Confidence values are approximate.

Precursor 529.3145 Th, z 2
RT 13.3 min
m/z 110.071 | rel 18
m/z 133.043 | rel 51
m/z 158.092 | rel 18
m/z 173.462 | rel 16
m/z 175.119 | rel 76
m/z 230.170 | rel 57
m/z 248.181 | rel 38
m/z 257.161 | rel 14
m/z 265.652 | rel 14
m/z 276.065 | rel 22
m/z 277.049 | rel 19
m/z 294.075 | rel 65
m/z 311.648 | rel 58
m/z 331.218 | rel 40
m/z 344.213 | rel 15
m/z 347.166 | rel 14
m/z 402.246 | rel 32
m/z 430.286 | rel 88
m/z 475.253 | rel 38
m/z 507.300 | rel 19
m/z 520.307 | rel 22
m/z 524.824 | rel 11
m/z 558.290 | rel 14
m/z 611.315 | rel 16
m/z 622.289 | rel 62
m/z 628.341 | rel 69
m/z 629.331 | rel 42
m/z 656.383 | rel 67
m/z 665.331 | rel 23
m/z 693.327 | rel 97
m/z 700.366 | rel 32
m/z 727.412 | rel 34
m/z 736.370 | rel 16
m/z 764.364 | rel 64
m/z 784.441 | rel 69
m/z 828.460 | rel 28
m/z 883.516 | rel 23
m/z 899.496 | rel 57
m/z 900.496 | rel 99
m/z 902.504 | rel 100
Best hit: (+229.16)-TVPEQVR [very strong, 99%]
Molecular formula: C43[13C]4H81N12[15N]O14; Mass error: +1.3 ppm; Explained intensity: 38%; Protein match: Intraflagellar transport protein 140 homolog (IFT140, Q96RY7); Organism: Homo sapiens; Residues whose order the peaks leave open: P3-E4
Labelled peaks: y1-NH3 = 158.092 | y1 = 175.119 | tag ion = 230.170 | y2-NH3 = 257.161 | b1 = 331.218 | y3 = 402.246 | b2 = 430.286 | p-H2O++ = 520.307 | y5-NH3 = 611.315 | y5 = 628.341 | b4 = 656.383 | y6 = 727.412 | b5 = 784.441 | b6 = 883.516

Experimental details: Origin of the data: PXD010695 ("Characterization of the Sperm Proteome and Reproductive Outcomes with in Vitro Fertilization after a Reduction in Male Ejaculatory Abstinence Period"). The origin of the sample is Homo sapiens. Sample conditions: material: sperm from semen; clinical group: normal. The proteins were cleaved with trypsin. The mass spectrometer used was Orbitrap Fusion, with HCD as the fragmentation method.